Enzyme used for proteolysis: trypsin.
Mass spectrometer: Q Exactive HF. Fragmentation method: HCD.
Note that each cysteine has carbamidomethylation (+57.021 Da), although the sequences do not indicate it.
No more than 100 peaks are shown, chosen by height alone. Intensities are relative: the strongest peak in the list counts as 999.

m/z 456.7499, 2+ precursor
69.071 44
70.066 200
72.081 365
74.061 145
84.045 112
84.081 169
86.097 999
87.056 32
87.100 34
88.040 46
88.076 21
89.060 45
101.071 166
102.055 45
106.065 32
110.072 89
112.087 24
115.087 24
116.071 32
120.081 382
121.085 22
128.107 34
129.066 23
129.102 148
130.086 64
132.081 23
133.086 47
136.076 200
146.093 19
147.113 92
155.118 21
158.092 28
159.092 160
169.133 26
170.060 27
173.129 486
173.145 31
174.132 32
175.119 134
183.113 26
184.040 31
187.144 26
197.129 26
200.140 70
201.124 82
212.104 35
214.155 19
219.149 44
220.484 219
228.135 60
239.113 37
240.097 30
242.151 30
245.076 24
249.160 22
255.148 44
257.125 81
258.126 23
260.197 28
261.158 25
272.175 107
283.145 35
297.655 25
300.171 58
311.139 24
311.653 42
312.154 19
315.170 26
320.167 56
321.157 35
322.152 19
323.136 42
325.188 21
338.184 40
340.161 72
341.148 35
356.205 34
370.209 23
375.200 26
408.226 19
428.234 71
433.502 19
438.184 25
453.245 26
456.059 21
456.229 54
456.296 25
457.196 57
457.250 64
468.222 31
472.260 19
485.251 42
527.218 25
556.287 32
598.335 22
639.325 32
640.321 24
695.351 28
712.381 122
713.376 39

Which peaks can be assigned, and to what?
| m/z | ion |
|---|---|
| 175.119 | y1 |
| 338.184 | y2 |
| 485.251 | y3 |
| 598.335 | y4 |
| 712.381 | y5 |
| 201.124 | b2 |
| 315.170 | b3 |
| 158.092 | y1-NH3 |
| 321.157 | y2-NH3 |
| 468.222 | y3-NH3 |
| 695.351 | y5-NH3 |
| 183.113 | b2-H2O |
| 74.061 | a1 |
| 173.129 | a2 |
| 200.140 | int NI-CO |
| 228.135 | int NI |
| 261.158 | int IF |
| 283.145 | int FY-CO |
| 311.139 | int FY |
| 375.200 | int NIF |
| 72.081 | imm. V |
| 86.097 | imm. L/I |
| 87.056 | imm. N |
| 112.087 | imm. R-NH3 |
| 120.081 | imm. F |
| 136.076 | imm. Y |
| 87.100 | imm. L/I iso1 |
| 121.085 | imm. F iso1 |
| 174.132 | a2 iso1 |

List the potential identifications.
#1 TVNIFYR, probability 98%

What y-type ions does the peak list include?
y1, y2, y3, y4 and y5.

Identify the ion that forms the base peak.
For m/z 86.097, the assignment is imm. L/I: the immonium ion of leucine or isoleucine.